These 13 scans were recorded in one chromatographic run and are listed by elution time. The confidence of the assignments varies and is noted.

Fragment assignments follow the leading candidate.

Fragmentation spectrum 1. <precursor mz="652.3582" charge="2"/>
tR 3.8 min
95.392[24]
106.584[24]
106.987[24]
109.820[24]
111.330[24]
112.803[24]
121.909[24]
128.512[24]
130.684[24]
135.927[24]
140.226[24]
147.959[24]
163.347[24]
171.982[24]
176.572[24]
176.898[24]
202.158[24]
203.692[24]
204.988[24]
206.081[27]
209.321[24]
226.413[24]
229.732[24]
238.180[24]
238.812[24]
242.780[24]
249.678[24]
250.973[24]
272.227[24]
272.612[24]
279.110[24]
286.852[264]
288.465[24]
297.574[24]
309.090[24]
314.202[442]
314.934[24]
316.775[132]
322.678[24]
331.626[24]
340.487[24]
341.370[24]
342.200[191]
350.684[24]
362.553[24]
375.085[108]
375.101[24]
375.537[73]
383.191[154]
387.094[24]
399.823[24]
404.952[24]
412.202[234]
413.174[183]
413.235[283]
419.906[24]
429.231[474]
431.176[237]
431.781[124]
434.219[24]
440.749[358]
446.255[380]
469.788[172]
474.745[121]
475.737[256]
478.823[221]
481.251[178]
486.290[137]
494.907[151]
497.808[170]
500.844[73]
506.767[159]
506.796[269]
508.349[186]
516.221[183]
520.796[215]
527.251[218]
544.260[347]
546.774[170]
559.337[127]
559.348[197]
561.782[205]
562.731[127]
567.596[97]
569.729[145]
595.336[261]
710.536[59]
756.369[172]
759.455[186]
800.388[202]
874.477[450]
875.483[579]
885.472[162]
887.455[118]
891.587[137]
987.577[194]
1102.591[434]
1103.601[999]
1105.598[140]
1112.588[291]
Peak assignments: nothing assigned
Peptide matches: no peptide assigned

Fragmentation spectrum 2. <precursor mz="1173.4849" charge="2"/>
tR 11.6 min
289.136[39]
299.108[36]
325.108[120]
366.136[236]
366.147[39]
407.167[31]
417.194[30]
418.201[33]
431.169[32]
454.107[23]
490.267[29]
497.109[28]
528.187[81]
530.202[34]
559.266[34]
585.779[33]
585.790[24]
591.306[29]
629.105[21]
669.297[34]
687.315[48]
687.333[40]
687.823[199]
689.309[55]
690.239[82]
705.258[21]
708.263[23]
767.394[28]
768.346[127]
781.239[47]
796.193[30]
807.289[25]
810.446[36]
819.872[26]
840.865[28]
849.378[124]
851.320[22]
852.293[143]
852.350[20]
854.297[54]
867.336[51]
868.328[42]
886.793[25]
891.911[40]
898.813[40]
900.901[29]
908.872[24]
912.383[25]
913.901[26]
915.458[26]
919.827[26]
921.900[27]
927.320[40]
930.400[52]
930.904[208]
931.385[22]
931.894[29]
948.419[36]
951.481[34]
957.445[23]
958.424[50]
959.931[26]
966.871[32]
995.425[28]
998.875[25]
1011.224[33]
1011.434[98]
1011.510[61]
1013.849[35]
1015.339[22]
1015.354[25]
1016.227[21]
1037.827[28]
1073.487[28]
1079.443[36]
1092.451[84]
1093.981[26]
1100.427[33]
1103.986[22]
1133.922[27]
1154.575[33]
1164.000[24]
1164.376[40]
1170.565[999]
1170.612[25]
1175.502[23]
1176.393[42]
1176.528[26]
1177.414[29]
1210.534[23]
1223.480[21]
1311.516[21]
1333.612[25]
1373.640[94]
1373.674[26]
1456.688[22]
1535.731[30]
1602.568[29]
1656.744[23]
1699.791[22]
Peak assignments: nothing assigned
Peptide matches: unassigned

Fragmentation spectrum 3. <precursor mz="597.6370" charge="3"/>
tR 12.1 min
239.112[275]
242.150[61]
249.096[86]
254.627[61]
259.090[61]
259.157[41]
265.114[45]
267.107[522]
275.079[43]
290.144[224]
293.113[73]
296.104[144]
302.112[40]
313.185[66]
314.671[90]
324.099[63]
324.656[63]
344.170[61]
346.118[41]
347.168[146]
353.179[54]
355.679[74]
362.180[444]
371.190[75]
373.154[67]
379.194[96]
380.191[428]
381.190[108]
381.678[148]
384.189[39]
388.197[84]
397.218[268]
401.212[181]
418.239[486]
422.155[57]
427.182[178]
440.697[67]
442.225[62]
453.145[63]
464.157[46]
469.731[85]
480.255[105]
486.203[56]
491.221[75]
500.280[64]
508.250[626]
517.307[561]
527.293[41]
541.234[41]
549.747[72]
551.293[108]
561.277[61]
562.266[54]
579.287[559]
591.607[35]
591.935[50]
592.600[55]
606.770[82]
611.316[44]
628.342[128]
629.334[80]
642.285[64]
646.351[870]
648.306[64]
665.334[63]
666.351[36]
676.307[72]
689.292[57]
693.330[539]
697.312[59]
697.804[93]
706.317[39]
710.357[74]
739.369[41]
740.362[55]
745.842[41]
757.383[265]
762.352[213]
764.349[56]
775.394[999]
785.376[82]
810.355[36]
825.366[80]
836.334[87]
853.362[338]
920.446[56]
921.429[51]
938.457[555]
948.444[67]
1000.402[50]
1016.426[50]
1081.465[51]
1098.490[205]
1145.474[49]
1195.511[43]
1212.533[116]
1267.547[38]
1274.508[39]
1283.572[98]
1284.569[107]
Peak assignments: nothing assigned
Peptide matches: none found
Several fragments fit a peptide of similar m/z: HELQANC[Carbamidomethyl]YEEVKDR [z=3] - 267.107 b2, 290.144 y2, 380.191 b3, 418.239 y3, 508.250 b4, 517.307 y4, 579.287 b5, 646.351 y5, 693.330 b6, 775.394 y6, 853.362 b7, 938.457 y7, 1016.426 b8, 1098.490 y8, 1145.474 b9, 1212.533 y9, 1274.508 b10, 1283.572 y10

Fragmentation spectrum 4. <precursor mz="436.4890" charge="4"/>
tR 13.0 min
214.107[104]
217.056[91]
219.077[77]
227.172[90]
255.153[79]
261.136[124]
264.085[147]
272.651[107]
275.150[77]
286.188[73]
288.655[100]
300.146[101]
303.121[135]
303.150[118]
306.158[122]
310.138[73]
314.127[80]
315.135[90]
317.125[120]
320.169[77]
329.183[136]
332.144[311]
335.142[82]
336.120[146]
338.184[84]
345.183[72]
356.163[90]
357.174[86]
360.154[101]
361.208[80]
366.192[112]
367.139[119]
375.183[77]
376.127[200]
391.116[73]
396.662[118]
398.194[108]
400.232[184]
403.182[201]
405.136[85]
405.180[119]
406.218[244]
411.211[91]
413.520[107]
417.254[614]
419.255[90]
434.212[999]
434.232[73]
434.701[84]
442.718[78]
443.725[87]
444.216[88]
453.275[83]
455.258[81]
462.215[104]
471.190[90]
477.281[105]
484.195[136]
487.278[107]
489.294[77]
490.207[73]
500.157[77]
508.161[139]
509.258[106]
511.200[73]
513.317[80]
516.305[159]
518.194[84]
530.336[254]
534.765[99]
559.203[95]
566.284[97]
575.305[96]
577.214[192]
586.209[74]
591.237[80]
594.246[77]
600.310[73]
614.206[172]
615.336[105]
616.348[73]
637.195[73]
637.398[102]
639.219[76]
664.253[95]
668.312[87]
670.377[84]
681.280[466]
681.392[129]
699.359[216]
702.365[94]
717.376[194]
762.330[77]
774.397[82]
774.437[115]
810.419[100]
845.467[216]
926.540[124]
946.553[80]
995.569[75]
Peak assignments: 361.208 y3 +VDK, 717.376 y6 +ENL, 845.467 y7 +K, 490.207 b5, 702.365 b7 +LV, 699.359 y6-H2O, 926.540 y8-H2O, 335.142 b4-H2O
Peptide matches: {"SAGHHLVPVKENLVDK": "45%", "anything else": "55%"}

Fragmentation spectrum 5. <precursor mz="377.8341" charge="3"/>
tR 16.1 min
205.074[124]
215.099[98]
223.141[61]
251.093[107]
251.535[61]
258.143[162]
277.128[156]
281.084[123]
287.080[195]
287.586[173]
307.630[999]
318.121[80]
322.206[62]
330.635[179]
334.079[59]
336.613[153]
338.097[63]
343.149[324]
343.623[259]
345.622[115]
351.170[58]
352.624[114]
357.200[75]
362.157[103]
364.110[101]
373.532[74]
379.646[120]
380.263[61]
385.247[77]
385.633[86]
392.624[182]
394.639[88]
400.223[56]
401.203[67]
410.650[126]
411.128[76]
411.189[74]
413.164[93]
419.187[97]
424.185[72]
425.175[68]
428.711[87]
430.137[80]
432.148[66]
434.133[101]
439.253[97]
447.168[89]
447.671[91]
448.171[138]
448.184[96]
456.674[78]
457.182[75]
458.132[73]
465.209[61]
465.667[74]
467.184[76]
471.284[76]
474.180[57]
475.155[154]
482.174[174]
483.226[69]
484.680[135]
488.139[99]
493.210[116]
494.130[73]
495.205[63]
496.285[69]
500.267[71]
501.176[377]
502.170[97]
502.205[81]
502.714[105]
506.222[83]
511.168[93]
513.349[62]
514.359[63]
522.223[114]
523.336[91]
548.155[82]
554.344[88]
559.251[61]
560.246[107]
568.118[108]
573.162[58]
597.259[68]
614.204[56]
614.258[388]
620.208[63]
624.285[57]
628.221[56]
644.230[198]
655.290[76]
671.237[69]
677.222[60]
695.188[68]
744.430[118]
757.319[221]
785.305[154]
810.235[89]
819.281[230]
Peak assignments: nothing assigned
Peptide matches: no reliable match

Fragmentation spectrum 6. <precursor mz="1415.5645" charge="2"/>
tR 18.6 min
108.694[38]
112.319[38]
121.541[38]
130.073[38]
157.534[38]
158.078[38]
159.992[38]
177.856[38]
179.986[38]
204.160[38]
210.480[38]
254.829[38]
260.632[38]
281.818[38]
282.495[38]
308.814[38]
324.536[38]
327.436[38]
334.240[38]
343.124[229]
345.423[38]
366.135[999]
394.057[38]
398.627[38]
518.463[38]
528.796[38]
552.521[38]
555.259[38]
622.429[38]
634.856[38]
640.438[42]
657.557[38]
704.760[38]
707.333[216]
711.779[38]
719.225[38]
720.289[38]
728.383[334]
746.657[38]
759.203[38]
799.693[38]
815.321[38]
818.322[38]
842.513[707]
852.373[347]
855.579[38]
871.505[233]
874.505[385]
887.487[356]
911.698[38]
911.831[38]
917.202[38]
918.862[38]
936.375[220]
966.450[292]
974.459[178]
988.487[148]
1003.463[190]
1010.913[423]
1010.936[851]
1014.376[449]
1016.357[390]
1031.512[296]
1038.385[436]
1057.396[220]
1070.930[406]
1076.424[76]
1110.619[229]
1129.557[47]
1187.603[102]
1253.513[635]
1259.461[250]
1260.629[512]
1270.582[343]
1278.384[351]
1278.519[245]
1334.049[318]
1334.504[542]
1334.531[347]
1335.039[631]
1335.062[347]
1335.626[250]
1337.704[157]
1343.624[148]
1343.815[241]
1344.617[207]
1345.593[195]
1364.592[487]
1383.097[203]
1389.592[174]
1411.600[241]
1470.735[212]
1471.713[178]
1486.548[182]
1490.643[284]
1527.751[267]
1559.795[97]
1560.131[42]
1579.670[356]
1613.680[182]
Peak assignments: nothing assigned
Peptide matches: no reliable match

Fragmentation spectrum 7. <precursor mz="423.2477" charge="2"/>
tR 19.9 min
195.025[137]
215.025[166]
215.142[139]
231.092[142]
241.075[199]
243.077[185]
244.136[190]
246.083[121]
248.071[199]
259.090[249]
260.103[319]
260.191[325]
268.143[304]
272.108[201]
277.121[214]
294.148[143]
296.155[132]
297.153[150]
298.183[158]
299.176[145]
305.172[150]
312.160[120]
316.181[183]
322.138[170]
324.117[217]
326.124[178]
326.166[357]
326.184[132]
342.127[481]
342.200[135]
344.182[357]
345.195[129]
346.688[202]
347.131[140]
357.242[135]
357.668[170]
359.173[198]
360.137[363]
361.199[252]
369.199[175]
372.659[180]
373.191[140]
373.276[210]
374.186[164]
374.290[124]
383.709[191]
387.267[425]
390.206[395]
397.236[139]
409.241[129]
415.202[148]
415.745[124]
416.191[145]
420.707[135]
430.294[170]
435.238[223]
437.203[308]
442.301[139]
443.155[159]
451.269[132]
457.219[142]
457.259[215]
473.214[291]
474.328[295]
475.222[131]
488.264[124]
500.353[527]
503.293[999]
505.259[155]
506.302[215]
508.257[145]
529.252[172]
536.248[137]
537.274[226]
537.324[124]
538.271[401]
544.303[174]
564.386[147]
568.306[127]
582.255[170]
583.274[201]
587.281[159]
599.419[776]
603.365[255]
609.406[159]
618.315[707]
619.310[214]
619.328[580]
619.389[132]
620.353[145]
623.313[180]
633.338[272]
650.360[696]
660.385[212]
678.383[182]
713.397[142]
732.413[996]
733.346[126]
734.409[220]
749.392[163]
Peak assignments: nothing assigned
Peptide matches: unknown

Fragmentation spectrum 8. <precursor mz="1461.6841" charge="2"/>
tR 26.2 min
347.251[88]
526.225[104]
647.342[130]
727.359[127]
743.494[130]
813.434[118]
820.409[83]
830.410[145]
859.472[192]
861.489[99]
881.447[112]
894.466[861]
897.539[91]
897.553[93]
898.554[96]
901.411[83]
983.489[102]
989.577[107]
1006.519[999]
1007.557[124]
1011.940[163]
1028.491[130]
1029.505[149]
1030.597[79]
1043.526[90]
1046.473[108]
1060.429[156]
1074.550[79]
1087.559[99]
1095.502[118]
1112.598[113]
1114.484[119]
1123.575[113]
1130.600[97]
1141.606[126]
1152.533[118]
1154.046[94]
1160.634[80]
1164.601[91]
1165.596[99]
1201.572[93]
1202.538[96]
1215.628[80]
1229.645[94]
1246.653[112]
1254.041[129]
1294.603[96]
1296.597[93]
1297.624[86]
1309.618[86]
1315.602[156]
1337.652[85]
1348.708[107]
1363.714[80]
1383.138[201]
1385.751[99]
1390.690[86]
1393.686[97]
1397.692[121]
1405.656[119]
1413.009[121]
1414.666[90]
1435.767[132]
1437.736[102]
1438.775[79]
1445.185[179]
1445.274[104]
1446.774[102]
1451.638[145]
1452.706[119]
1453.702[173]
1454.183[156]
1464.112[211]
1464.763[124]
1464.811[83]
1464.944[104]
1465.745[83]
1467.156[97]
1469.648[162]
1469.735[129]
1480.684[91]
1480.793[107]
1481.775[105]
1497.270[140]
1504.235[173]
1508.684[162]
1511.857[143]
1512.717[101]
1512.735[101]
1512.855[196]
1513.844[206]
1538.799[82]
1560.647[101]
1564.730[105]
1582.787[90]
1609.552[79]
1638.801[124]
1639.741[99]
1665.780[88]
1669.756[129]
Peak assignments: nothing assigned
Peptide matches: no peptide assigned

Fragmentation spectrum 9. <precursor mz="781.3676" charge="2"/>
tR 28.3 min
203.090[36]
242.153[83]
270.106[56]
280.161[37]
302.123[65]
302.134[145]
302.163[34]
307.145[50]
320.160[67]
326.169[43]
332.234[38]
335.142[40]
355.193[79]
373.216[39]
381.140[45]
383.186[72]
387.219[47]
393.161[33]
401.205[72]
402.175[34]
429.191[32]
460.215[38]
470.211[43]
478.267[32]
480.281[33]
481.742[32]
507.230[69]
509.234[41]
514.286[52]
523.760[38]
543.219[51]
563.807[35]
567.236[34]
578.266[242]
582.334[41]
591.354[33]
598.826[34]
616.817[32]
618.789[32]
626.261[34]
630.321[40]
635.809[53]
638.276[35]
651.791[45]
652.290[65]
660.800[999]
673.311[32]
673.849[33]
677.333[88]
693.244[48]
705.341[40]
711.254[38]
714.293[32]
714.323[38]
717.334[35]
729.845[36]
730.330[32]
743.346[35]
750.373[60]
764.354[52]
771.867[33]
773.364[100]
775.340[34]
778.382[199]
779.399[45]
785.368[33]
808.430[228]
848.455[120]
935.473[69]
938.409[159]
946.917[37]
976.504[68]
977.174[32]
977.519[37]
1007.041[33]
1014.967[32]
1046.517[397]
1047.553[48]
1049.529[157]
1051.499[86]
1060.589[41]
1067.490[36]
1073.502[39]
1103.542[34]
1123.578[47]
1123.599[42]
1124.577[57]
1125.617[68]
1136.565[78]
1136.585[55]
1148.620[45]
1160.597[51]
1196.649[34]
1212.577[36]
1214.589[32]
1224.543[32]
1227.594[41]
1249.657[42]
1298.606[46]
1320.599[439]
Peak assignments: 478.267 y4, 591.354 y5 +L, 848.455 y7 +EQ, 976.504 y8 +Q, 1123.578 y9 +F, 635.809 y10^2 +M[Oxidation], 714.293 b6, 1124.577 y9 13C
Peptide matches: {"YGAM[Oxidation]FQEQLM[Oxidation]ALK": "45%", "anything else": "55%"}

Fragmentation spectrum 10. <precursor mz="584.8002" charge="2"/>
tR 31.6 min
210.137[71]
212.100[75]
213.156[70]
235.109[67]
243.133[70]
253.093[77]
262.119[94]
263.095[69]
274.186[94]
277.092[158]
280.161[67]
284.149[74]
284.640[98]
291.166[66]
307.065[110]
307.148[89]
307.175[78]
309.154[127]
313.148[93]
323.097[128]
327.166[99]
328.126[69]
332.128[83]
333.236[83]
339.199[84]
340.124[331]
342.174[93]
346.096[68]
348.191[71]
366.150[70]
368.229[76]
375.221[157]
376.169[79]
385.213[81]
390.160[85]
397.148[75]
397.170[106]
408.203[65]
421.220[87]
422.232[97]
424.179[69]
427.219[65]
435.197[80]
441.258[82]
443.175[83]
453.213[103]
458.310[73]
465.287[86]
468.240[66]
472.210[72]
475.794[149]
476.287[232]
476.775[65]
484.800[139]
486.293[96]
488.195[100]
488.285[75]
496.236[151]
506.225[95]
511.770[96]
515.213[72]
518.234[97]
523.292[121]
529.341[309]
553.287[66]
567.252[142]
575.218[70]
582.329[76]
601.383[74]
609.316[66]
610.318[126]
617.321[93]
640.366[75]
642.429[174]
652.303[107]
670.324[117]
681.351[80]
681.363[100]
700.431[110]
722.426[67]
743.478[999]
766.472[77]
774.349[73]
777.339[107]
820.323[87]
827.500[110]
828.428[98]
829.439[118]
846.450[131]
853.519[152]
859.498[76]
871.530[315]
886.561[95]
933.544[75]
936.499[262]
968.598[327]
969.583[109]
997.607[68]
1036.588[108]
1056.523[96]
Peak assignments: nothing assigned
Peptide matches: unknown
Several fragments fit a peptide of similar m/z: LSPQTLAAIVR [z=2] - 274.186 y2, 458.310 y4, 640.366 b6, 642.429 y6, 743.478 y7, 871.530 y8

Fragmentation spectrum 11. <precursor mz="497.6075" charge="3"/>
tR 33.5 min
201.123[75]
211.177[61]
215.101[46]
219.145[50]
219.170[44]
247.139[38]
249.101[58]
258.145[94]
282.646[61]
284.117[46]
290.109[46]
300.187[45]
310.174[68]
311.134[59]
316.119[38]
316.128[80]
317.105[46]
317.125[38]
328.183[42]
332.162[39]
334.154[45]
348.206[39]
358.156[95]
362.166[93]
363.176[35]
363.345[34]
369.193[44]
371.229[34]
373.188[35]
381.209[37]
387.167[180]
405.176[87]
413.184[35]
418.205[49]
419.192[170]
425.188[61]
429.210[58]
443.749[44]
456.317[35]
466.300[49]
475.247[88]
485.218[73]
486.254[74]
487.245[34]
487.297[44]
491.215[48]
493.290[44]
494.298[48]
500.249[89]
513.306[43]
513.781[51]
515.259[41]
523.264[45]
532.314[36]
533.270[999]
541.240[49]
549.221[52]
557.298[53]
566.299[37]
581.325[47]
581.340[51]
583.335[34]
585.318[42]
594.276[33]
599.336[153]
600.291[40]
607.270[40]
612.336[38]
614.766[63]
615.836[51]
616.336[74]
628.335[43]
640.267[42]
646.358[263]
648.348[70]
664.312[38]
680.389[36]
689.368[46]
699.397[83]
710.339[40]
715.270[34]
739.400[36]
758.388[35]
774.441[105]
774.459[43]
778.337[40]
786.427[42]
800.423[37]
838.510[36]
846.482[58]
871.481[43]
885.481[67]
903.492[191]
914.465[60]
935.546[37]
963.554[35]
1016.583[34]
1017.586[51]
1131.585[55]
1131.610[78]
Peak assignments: nothing assigned
Peptide matches: no confident match

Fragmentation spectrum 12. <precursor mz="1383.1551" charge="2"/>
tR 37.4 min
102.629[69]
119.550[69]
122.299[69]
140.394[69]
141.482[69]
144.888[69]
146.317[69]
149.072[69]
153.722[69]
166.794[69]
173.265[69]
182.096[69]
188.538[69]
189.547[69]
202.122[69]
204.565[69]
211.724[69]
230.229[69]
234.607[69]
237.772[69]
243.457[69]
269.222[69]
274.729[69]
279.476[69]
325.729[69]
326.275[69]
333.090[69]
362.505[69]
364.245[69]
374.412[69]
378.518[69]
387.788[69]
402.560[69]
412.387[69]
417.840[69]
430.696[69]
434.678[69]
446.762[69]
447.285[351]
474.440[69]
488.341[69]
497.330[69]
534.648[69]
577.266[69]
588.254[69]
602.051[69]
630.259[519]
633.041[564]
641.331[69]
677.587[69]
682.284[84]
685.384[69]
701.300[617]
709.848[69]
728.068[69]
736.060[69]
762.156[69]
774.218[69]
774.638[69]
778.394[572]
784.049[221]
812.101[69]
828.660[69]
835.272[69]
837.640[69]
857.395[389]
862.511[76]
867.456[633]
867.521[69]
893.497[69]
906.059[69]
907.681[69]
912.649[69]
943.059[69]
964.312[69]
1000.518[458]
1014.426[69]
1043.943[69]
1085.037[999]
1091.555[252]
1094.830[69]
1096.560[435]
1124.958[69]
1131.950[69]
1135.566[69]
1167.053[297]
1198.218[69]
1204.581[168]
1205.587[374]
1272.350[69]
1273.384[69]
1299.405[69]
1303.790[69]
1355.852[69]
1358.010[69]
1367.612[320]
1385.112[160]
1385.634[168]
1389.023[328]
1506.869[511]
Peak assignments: nothing assigned
Peptide matches: not identified

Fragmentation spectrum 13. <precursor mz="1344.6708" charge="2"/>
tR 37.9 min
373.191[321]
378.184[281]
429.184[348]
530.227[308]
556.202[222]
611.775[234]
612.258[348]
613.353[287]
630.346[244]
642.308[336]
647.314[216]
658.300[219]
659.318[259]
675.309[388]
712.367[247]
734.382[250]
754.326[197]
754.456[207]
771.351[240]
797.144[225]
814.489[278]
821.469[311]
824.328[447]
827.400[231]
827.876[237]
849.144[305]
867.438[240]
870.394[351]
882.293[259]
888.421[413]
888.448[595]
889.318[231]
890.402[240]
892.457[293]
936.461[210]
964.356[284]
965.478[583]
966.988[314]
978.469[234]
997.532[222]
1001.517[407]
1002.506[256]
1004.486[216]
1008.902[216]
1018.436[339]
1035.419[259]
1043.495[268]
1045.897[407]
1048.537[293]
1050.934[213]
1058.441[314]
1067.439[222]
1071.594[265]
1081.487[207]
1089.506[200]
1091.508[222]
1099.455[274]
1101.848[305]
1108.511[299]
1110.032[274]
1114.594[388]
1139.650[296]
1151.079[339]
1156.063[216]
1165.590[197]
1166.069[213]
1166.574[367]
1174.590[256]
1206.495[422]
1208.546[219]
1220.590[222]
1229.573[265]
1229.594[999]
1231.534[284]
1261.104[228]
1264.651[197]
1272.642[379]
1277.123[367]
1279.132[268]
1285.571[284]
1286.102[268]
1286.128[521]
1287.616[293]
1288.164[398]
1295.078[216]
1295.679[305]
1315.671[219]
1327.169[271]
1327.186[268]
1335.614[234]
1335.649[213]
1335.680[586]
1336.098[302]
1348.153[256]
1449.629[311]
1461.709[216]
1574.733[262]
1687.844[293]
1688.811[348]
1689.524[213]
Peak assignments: nothing assigned
Peptide matches: none found

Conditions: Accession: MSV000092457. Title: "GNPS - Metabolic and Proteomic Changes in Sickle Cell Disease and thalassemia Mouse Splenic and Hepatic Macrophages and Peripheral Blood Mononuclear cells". This sample is of Mus musculus origin. The study asks how macrophage metabolism and proteome are reprogrammed in two mouse models of beta-globin disorders: Berkeley sickle cell mice (Berk-ss) and beta-thalassemia mice (Hbbth3/+). Both are compared with background C57BL6/J mice. Spleen macrophages, liver macrophages and peripheral blood mononuclear cells were profiled by metabolomics and proteomics. The protease here was trypsin. Instrument = timsTOF Pro 2.